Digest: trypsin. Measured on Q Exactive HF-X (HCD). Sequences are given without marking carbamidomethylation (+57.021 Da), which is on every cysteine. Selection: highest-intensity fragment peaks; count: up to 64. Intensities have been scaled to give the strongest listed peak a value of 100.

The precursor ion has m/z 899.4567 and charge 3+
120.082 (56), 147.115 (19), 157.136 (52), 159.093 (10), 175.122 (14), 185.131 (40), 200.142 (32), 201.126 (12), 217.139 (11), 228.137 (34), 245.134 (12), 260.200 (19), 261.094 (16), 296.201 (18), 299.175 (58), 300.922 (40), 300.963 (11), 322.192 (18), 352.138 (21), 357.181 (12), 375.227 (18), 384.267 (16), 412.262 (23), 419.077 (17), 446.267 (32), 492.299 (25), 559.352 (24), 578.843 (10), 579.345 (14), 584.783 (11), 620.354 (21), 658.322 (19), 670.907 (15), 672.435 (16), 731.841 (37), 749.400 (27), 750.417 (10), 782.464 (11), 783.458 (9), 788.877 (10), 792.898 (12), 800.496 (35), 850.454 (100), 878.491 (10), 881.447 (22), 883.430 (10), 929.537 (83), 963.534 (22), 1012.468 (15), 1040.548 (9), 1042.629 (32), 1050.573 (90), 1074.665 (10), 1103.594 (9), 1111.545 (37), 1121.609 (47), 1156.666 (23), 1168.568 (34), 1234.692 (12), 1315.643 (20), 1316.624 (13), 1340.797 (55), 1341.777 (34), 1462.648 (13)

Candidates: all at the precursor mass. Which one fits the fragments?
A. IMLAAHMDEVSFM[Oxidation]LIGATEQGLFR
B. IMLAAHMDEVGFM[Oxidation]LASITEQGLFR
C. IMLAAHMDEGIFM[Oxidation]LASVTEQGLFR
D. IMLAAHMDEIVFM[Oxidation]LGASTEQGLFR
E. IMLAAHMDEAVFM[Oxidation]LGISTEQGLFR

Answer: B (IMLAAHMDEVGFM[Oxidation]LASITEQGLFR).

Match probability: 0.99
Explained peaks:
mz,ion
120.08,F immonium
157.14,int LA-CO
175.12,y1
185.13,int LA
201.13,int SI
217.14,a2
245.13,b2
299.18,int QGL
322.19,y2
352.14,int GFM[Oxidation]
492.30,y4
584.78,b11++
620.35,y5
658.32,b12++
731.84,b13++
749.40,y6
850.45,y7
883.43,b8
963.53,y8
1012.47,b9
1050.57,y9
1103.59,y10-H2O
1111.55,b10
1121.61,y10
1168.57,b11
1234.69,y11
1315.64,b12
1462.65,b13